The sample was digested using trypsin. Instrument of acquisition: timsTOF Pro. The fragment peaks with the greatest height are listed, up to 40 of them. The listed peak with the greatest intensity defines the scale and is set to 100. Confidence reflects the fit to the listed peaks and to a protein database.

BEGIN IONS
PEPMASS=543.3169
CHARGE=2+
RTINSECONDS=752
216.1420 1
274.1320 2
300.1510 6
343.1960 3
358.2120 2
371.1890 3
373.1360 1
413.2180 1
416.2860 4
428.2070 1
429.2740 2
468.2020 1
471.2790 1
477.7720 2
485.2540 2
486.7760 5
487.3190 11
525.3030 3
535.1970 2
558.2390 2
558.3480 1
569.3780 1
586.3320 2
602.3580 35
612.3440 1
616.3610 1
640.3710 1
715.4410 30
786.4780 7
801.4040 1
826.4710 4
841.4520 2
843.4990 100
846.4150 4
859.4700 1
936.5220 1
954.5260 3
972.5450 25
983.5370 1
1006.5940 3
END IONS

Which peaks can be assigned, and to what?
602.3580  y_5
715.4410  y_6
786.4780  y_7
843.4990  y_8
972.5450  y_9
486.7760  y_9^2
300.1510  b_3
371.1890  b_4
826.4710  y_8-17
954.5260  y_9-18
477.7720  y_9-18^2
343.1960  a_4

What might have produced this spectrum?
1. LEGAIDALKR (0.99)